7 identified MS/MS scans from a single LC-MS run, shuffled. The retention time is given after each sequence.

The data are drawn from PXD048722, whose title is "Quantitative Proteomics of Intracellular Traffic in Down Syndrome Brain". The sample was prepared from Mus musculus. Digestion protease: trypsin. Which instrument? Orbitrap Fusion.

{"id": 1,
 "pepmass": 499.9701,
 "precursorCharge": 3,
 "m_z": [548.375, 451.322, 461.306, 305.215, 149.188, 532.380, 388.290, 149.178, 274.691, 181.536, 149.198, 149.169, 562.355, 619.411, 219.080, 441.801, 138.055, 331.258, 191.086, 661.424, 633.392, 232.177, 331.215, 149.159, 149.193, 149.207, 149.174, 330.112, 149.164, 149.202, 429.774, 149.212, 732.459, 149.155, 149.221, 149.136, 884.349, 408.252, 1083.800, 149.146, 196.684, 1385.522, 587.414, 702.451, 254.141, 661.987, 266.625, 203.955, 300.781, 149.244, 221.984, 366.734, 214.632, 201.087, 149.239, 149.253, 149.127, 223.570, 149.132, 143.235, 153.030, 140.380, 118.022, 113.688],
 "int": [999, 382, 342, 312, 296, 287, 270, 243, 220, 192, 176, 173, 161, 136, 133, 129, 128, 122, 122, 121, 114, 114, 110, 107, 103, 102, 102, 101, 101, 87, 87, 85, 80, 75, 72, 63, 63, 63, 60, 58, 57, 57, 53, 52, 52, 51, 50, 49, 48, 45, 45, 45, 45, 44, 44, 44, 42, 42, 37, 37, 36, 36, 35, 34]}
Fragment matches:
274.691  y2^2+
305.215  cleaved tag
331.215  b3^2+
366.734  b4^2+
451.322  y1
532.380  b2
548.375  y2
619.411  y3
633.392  int. K[TMTpro]EA
661.424  b3
702.451  y4-CH4SO
732.459  b4
Call: VK[TMTpro]EAM[Oxidation]APK[TMTpro]
Match confidence: 99%
RT: 35.1 min

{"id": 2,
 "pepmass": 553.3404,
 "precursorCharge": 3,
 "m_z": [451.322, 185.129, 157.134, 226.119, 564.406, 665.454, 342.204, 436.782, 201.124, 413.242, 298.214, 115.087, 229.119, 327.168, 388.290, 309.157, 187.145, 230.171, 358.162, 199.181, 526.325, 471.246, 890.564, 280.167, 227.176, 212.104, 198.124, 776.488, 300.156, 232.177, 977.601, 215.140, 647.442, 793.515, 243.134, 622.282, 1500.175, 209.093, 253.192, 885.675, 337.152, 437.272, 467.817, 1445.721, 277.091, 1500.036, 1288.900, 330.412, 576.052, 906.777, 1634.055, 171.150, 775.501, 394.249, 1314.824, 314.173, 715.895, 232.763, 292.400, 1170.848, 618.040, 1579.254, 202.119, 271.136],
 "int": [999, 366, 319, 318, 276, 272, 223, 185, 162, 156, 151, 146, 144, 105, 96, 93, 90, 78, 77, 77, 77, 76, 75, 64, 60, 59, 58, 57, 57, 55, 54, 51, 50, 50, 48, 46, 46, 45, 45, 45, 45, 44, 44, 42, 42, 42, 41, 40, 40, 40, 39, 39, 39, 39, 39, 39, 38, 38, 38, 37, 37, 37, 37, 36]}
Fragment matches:
157.134  a2
185.129  b2
187.145  int. TL-CO
198.124  int. PQ-CO
199.181  int. IL-CO
201.124  int. LD-CO
215.140  int. TL
226.119  int. PQ
227.176  int. IL
229.119  int. LD
243.134  int. IE
298.214  b3
309.157  int. PQT-H2O
327.168  int. PQT
342.204  int. ILD
358.162  int. DIE
413.242  int. AILD
436.782  y5-H2O^2+
437.272  y5-NH3^2+
451.322  y1
471.246  int. LDIE
526.325  b5
564.406  y2
647.442  y3-H2O
665.454  y3
775.501  y4-H2O
776.488  y4-NH3
793.515  y4
890.564  y5
Call: IAILDIEPQTLK[TMTpro]
Match confidence: 99%
RT: 160.8 min

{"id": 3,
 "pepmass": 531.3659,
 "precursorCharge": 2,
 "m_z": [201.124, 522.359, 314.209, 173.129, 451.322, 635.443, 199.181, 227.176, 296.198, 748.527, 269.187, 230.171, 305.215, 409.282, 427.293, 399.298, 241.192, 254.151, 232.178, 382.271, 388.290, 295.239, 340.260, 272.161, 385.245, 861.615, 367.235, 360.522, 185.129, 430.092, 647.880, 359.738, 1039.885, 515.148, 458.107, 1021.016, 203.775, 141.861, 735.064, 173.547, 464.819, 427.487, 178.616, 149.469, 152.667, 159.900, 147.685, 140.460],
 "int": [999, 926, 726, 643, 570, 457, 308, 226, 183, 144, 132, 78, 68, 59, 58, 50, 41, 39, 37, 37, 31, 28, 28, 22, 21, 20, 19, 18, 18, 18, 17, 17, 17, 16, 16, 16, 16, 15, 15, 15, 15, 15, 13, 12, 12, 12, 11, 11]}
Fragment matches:
173.129  a2
185.129  int. LA
199.181  int. LL-CO
201.124  b2
227.176  int. LL
296.198  b3-H2O
305.215  cleaved tag
314.209  b3
340.260  int. LLL
399.298  a4
409.282  b4-H2O
427.293  b4
451.322  y1
522.359  y2
635.443  y3
748.527  y4
861.615  y5
Call: SLLLLAK[TMTpro]
Match confidence: 90%
Next best: SLLLIAK[TMTpro] - 5%
I/L variants: identical fragment masses.
RT: 146.5 min

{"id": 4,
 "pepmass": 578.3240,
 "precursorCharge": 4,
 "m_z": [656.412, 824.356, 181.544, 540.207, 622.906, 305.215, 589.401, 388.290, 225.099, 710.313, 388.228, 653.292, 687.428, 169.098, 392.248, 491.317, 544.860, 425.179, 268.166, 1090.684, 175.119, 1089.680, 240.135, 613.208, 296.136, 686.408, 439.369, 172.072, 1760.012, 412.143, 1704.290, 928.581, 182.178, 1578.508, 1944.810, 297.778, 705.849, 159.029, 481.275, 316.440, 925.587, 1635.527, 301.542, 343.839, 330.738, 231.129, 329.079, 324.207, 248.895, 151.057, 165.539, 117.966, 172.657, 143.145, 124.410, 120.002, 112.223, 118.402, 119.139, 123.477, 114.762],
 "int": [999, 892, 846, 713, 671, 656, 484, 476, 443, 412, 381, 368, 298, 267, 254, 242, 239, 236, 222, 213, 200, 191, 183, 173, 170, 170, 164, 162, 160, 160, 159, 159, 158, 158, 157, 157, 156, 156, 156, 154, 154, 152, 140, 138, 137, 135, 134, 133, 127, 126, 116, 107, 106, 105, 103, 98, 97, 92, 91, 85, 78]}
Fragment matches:
175.119  y1
225.099  b2
268.166  int. PAV
296.136  b3
305.215  cleaved tag
425.179  b4
540.207  b5
544.860  y7^2+
589.401  int. GVK[TMTpro]
622.906  y9^2+
653.292  b6
656.412  y6
687.428  y10^2+
710.313  b7
824.356  b8
Call: SHAEDLGNLEGVK[TMTpro]PAVLTR
Match confidence: 99%
RT: 113.6 min

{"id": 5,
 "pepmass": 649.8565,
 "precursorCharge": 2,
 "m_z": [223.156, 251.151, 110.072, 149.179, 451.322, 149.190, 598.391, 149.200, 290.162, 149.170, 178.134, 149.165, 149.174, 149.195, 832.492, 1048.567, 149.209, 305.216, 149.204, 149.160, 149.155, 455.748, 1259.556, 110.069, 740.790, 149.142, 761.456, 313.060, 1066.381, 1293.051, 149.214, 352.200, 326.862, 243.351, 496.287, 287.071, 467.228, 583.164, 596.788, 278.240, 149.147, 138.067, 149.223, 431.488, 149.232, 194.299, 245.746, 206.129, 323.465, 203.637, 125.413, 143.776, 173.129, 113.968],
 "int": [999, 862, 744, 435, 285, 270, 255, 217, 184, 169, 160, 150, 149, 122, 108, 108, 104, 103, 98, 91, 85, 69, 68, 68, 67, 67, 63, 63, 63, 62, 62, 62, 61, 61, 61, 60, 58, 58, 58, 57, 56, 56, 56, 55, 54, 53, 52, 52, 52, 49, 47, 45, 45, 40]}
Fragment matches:
110.072  imm(H)
223.156  a2
251.151  b2
305.216  cleaved tag
352.200  b3
451.322  y1
467.228  b4
598.391  y2
761.456  y3
832.492  y4
1048.567  y6
Call: HLTDAYFK[TMTpro]
Match confidence: 99%
RT: 77.8 min

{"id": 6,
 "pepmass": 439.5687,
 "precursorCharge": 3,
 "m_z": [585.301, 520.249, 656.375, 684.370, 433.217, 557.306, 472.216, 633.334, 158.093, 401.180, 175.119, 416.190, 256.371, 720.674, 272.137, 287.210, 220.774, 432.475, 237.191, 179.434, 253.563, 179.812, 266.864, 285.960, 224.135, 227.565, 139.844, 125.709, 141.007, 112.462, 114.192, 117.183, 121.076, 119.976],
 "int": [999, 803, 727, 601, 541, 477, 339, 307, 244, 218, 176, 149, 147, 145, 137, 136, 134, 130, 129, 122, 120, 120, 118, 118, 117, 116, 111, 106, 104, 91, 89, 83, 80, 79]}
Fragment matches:
158.093  y1-NH3
175.119  y1
272.137  b2
401.180  b3
416.190  y5-NH3
433.217  y5
472.216  b4
520.249  y6
557.306  a5
585.301  b5
633.334  y7
656.375  a6
684.370  b6
Call: DREALVISGSGGR
Match confidence: 99%
RT: 40.7 min

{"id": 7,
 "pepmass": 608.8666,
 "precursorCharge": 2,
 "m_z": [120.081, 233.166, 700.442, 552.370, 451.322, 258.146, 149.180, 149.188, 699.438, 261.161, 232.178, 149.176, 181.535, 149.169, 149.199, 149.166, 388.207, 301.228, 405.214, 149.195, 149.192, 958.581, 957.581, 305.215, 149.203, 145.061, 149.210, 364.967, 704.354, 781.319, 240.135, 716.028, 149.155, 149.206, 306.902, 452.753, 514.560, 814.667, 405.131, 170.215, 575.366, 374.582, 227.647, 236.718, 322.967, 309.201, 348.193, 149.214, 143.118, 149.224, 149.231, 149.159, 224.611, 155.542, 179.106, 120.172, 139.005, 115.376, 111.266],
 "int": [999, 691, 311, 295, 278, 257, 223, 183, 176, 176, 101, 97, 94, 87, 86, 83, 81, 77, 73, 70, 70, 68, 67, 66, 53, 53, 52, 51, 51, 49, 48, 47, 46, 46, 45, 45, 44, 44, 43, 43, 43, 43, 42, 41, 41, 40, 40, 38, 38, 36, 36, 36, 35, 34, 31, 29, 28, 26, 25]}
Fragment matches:
120.081  imm(F)
145.061  int. SG
233.166  a2
240.135  int. ISG-H2O
258.146  int. ISG
261.161  b2
305.215  cleaved tag
348.193  b3
405.214  b4
451.322  y1
552.370  y2
699.438  y3
Call: FISGIFTK[TMTpro]
Match confidence: 99%
RT: 139.2 min